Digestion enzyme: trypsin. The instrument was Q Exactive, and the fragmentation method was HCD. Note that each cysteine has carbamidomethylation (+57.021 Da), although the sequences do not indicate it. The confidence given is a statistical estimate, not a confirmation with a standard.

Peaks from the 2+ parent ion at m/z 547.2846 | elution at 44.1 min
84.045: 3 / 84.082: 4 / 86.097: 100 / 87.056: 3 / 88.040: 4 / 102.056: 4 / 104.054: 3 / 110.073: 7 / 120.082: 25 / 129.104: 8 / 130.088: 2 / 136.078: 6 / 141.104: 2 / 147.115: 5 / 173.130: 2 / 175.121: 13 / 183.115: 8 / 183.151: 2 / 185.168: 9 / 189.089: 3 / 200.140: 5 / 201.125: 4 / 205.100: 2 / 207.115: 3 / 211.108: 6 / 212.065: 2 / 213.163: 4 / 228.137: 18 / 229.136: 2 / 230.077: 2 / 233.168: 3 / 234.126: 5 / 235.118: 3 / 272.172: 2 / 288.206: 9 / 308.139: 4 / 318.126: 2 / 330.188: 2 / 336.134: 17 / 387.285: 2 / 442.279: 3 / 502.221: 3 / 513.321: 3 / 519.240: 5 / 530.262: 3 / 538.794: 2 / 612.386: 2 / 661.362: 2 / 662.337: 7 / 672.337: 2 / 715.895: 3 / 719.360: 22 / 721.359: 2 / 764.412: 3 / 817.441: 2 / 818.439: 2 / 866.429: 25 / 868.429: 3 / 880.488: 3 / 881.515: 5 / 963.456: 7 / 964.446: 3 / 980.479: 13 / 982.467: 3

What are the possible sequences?
INFGDCLVR
Confidence: 99%
Other candidates: n/a

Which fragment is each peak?
86.097 -> imm L/I, 87.056 -> imm N, 88.040 -> imm D, 120.082 -> imm F, 175.121 -> y1, 185.168 -> int LV-28, 200.140 -> a2, 205.100 -> int FG, 211.108 -> b2-17, 213.163 -> int LV, 228.137 -> b2, 662.337 -> y5, 719.360 -> y6, 866.429 -> y7, 963.456 -> y8-17, 980.479 -> y8

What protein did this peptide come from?
Ran GTPase-activating protein 1 (RANGAP1, P46060), residues 269 to 277.

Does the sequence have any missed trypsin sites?
No.

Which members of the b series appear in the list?
b2.